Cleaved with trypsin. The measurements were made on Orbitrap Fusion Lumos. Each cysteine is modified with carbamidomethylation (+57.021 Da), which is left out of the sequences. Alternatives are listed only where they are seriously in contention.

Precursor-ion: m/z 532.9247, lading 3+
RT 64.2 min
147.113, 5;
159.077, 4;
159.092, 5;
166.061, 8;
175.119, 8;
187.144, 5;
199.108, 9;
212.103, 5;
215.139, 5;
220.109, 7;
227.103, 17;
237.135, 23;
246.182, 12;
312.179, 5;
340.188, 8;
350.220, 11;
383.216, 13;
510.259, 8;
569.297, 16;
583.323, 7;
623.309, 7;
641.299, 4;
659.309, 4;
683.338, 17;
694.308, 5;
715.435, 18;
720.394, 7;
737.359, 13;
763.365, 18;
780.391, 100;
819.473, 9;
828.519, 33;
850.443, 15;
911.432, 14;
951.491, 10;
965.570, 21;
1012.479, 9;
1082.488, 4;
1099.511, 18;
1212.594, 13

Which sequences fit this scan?
ASPELSTMPNWAHR (almost certain, 99%)

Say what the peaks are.
b2 at 159.08; imm W at 159.09; y1 at 175.12; internal PE-CO at 199.11; internal PN at 212.10; internal PE at 227.10; y2 at 312.18; internal PEL at 340.19; y3 at 383.22; y4 at 569.30; internal PELSTM at 659.31; y5 at 683.34; y13²⁺ at 763.37; y6 at 780.39; y7 at 911.43; y8 at 1012.48; y9-NH3 at 1082.49; y9 at 1099.51; y10 at 1212.59

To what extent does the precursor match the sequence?
The calculated value is m/z 532.9244, and the resulting error is +0.5 ppm.